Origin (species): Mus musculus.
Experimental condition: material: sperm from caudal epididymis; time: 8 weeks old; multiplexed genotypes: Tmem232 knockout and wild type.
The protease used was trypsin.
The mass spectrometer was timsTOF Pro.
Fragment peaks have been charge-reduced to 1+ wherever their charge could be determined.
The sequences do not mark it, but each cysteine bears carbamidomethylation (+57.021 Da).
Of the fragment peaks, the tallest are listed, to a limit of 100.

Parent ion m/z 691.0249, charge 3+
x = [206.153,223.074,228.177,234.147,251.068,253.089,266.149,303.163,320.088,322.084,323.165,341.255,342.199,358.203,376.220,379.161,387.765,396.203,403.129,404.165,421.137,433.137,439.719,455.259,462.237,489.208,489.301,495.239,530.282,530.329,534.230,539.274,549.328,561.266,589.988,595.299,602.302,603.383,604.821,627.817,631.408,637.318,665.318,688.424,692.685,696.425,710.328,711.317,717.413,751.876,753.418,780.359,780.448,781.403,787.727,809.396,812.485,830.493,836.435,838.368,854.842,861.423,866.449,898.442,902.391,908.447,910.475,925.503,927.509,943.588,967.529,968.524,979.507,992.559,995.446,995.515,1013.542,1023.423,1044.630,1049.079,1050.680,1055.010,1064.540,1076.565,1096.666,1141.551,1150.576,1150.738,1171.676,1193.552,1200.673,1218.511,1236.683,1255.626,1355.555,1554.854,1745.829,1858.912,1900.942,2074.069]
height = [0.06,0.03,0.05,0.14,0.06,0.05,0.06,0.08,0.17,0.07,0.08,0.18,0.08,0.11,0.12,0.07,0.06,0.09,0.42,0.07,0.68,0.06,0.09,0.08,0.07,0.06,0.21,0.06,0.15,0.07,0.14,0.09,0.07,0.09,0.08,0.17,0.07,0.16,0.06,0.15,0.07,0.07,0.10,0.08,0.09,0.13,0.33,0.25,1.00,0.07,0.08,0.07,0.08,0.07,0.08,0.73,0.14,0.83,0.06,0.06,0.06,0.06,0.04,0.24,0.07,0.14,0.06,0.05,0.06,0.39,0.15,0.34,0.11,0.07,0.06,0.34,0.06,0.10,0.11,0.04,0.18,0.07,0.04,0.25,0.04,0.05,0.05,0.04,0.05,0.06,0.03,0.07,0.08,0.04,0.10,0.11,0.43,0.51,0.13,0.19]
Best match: unidentified
Precursor neutral mass: 2070.053 Da